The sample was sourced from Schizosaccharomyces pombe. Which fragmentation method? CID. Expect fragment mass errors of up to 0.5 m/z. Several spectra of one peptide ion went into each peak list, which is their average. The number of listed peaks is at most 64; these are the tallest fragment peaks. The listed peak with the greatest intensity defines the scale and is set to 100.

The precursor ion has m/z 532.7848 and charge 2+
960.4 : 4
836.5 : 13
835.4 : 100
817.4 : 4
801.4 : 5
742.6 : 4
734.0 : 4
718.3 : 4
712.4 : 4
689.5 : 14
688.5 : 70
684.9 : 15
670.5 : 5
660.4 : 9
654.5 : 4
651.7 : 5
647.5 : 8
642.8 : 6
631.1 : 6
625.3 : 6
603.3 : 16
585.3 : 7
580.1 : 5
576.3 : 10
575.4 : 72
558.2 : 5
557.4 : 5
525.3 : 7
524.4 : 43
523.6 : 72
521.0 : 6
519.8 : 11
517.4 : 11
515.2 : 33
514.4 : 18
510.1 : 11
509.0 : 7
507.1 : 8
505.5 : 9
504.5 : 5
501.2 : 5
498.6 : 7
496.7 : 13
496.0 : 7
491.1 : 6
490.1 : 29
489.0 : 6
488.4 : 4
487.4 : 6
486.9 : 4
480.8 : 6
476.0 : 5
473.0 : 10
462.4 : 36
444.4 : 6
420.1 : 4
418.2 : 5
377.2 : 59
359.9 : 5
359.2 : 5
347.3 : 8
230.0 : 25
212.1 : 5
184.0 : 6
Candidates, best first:
* NDFLLDSLK | 99%
Mods: none | Calculated mass: 1063.5550 Da | Protein: tRNA (32-2'-O)-methyltransferase regulator trm732 (trm732, O60081) | Stretches of unproven order: N1-D2, S7-K9
Fragment ions:
960.4 : 4 (?)
836.5 : 13 (y(7) M+1)
835.4 : 100 (y(7))
817.4 : 4 (?)
801.4 : 5 (?)
742.6 : 4 (?)
734.0 : 4 (?)
718.3 : 4 (b(6))
712.4 : 4 (?)
689.5 : 14 (y(6) M+1)
688.5 : 70 (y(6))
684.9 : 15 (?)
670.5 : 5 (y(6)-18)
660.4 : 9 (?)
654.5 : 4 (?)
651.7 : 5 (?)
647.5 : 8 (?)
642.8 : 6 (?)
631.1 : 6 (?)
625.3 : 6 (?)
603.3 : 16 (b(5))
585.3 : 7 (b(5)-18)
580.1 : 5 (?)
576.3 : 10 (y(5) M+1)
575.4 : 72 (y(5))
558.2 : 5 (?)
557.4 : 5 (y(5)-18)
525.3 : 7 (?)
524.4 : 43 (?)
523.6 : 72 (prec-18^2+)
521.0 : 6 (?)
519.8 : 11 (?)
517.4 : 11 (?)
515.2 : 33 (?)
514.4 : 18 (?)
510.1 : 11 (?)
509.0 : 7 (?)
507.1 : 8 (?)
505.5 : 9 (?)
504.5 : 5 (?)
501.2 : 5 (?)
498.6 : 7 (?)
496.7 : 13 (?)
496.0 : 7 (?)
491.1 : 6 (b(4) M+1)
490.1 : 29 (b(4))
489.0 : 6 (?)
488.4 : 4 (?)
487.4 : 6 (?)
486.9 : 4 (?)
480.8 : 6 (?)
476.0 : 5 (?)
473.0 : 10 (?)
462.4 : 36 (y(4))
444.4 : 6 (y(4)-18)
420.1 : 4 (?)
418.2 : 5 (?)
377.2 : 59 (b(3))
359.9 : 5 (?)
359.2 : 5 (b(3)-18)
347.3 : 8 (y(3))
230.0 : 25 (b(2))
212.1 : 5 (b(2)-18)
184.0 : 6 (?)